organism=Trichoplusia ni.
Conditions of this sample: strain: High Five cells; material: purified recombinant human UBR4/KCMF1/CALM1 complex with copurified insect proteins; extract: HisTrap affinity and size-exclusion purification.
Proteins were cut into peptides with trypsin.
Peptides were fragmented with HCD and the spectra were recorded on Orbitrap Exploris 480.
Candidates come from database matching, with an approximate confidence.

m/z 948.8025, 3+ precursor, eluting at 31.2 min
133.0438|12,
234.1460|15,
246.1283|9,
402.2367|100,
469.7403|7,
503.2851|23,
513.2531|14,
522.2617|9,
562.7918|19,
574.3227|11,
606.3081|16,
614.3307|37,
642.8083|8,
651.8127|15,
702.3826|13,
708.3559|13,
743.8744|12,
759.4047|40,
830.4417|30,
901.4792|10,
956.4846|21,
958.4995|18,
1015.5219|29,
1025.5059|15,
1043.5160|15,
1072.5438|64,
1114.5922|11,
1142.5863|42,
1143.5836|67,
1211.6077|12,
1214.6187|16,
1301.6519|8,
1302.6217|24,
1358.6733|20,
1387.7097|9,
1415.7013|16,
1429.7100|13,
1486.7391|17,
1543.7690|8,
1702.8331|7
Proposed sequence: RAPTSTPSSASVC(cam)IAGSAAGGGAAGGAATPASK
P(correct): 99%
Also possible: none
PTMs: carbamidomethylation on C13 | Monoisotopic mass: 2843.3832 Da | Precursor mass error: +0.9 ppm | Bond coverage: 21 of 32 | Source protein: Ankyrin repeat domain-containing protein 17 isoform X1 (LOC113496677, A0A7E5VUF2) | Residues: 2057-2089 | Species: Trichoplusia ni
Fragment assignments:
133.0438|12 (immonium C(cam)),
234.1460|15 (y2),
246.1283|9 (n/a),
402.2367|100 (y4),
469.7403|7 (b10-H2O^2),
503.2851|23 (y5),
513.2531|14 (b11-H2O^2),
522.2617|9 (b11^2),
562.7918|19 (b12-H2O^2),
574.3227|11 (y6),
606.3081|16 (n/a),
614.3307|37 (b6),
642.8083|8 (b13-H2O^2),
651.8127|15 (b13^2),
702.3826|13 (y8),
708.3559|13 (b14^2),
743.8744|12 (b15^2),
759.4047|40 (y9),
830.4417|30 (y10),
901.4792|10 (y11),
956.4846|21 (b10),
958.4995|18 (y12),
1015.5219|29 (y13),
1025.5059|15 (b11-H2O),
1043.5160|15 (b11),
1072.5438|64 (y14),
1114.5922|11 (a12),
1142.5863|42 (b12),
1143.5836|67 (y15),
1211.6077|12 (n/a),
1214.6187|16 (y16),
1301.6519|8 (y17),
1302.6217|24 (b13),
1358.6733|20 (y18),
1387.7097|9 (a14),
1415.7013|16 (b14),
1429.7100|13 (y19),
1486.7391|17 (b15),
1543.7690|8 (b16),
1702.8331|7 (y21)